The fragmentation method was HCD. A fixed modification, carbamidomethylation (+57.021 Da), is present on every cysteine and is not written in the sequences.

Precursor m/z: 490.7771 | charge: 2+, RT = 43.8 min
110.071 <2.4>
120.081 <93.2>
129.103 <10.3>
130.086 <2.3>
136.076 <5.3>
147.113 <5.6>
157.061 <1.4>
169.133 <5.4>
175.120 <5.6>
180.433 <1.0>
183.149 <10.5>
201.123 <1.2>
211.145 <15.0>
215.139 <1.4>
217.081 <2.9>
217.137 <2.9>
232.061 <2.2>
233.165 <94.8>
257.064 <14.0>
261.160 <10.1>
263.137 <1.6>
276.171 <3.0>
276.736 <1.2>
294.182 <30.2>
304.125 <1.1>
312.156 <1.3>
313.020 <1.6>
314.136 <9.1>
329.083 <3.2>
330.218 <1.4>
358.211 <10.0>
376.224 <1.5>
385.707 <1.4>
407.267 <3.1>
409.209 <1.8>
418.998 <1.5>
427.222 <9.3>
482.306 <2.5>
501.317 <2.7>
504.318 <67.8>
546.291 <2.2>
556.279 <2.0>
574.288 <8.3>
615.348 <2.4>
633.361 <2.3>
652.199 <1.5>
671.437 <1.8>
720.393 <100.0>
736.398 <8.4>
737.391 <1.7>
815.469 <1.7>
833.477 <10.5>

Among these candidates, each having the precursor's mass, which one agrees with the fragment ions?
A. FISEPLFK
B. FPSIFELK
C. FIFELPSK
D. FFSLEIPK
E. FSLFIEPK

It is A, FISEPLFK. Per candidate, the matched b and y ions number 9 for A, 2 for B, 4 for C, 3 for D and 4 for E.

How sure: almost certain, 99%
Peaks accounted for:
120.081: imm(F)
129.103: y1-H2O
130.086: y1-NH3
147.113: y1
183.149: internal PL-CO
201.123: internal IS
211.145: internal PL
217.081: internal SE
233.165: a2
261.160: b2
276.171: y2-H2O
294.182: y2
314.136: internal SEP
358.211: internal PLF
407.267: y3
427.222: internal ISEP
504.318: y4
546.291: a5
556.279: b5-H2O
574.288: b5
615.348: y5-H2O
633.361: y5
720.393: y6
815.469: y7-H2O
833.477: y7